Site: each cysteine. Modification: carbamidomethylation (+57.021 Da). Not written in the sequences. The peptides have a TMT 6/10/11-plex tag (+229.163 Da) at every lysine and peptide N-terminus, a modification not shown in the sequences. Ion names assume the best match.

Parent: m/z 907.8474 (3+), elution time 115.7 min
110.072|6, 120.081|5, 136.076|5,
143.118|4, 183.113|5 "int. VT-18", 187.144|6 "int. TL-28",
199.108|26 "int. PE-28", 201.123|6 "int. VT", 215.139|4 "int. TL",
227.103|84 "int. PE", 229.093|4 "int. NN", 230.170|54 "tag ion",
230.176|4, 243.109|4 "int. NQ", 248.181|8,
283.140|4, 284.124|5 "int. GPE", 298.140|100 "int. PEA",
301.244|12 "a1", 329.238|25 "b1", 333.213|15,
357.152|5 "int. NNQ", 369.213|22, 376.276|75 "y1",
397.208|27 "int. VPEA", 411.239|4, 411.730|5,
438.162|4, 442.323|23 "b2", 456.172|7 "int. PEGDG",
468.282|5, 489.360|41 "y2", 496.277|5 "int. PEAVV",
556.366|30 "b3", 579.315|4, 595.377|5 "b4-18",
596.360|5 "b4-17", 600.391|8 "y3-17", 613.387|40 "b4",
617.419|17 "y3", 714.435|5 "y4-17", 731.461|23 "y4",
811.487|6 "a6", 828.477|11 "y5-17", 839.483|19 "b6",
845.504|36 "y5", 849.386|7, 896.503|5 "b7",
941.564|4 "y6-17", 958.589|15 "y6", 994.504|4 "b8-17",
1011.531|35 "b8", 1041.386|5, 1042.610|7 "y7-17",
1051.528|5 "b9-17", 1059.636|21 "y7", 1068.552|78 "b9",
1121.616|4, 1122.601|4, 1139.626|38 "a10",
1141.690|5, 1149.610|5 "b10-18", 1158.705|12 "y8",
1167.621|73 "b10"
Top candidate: VLNGPEGDGVPEAVVTLNNQIK (prob. 99%)
Modified residues: only the fixed ones
Chemical formula: C114[13C]8H203N29[15N]2O38
Calculated mass: 2720.5114 Da
Error: +3.3 ppm
Explained intensity: 90%

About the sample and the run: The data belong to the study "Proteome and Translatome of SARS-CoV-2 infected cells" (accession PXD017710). Derived from Homo sapiens. Sample conditions: run type: fraction series; material: cells; fraction: 4. Protein digestion was performed with trypsin. Which instrument and fragmentation? Q Exactive HF and HCD.